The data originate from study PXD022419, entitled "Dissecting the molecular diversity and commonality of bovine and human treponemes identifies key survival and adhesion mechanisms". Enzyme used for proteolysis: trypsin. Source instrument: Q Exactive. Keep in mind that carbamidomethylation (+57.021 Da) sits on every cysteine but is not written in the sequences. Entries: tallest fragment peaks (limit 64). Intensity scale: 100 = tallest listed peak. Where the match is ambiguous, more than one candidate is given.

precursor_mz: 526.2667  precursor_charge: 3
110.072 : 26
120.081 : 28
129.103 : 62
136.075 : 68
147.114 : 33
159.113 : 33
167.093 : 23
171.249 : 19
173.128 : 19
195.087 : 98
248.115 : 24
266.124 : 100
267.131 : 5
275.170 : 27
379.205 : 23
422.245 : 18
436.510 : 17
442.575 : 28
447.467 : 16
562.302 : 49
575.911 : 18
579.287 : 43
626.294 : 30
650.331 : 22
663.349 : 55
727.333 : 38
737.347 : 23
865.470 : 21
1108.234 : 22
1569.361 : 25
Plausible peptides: {"GHAIEAASLTGM[Oxidation]FGAK": "99%"}
PTMs: oxidation on M12 | Elemental formula: C68H109N19O22S | Monoisotopic mass: 1575.7715 Da | Explained intensity: 61% | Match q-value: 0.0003 | Precursor neutral mass: 1575.778 Da | Stretches of unproven order: G1-H2, E5-A6, G11-M12, G14-A15
Fragment assignments: {"y1+": 147.114, "y3+": 275.170, "y4+": 422.245, "y6+": 626.294, "y7+": 727.333, "b2+": 195.087, "b3+": 266.124, "b4+": 379.205, "b6+": 579.287, "b7+": 650.331, "b8+": 737.347, "y1-H2O+": 129.103, "b3-H2O+": 248.115, "a2+": 167.093, "immonium H": 110.072, "immonium F": 120.081}